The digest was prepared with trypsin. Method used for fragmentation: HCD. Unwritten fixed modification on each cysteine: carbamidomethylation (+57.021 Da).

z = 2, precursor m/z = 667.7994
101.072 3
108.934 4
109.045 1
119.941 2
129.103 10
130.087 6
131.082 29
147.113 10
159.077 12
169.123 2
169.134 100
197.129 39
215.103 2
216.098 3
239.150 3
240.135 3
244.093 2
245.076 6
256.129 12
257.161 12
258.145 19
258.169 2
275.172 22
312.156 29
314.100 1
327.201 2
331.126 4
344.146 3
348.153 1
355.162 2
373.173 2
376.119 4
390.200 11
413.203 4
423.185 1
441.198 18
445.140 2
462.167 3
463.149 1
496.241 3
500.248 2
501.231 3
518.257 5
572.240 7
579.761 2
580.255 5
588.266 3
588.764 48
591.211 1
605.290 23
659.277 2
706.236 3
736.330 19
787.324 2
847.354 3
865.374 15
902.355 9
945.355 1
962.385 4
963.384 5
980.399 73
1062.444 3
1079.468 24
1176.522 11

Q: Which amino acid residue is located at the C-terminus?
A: Lysine (K).

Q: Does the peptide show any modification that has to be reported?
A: Modifications to report: none.

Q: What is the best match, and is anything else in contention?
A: SAPVDEMSQDQK, 0.99

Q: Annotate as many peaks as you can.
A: 169.134 int PV-CO, 980.399 y8, 588.764 y10²⁺, 197.129 int PV, 131.082 a2, 312.156 int PVD, 1079.468 y9, 605.290 y5, 275.172 y2, 258.145 y2-NH3, 736.330 y6, 441.198 int PVDE, 865.374 y7, 159.077 b2, 256.129 b3, 257.161 y2-H2O, 1176.522 y10, 390.200 y3, 147.113 y1, 129.103 y1-H2O, 572.240 int PVDEM, 245.076 int DE, 130.087 y1-NH3, 518.257 y4, 580.255 y10-NH3²⁺, 376.119 int DEM, 962.385 y8-H2O, 331.126 int SQD, 101.072 imm(Q), 216.098 int SQ, 501.231 y4-NH3, 462.167 int MSQD, 588.266 y5-NH3, 344.146 int VDE, 1062.444 y9-NH3, 847.354 y7-H2O, 579.761 y10-H2O²⁺, 244.093 int QD, 215.103 int VD, 500.248 y4-H2O, 373.173 y3-NH3, 463.149 int DEMS

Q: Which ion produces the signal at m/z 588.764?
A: What appears at m/z 588.764 is y10²⁺, namely the last 10 residues (PVDEMSQDQK), charge 2+.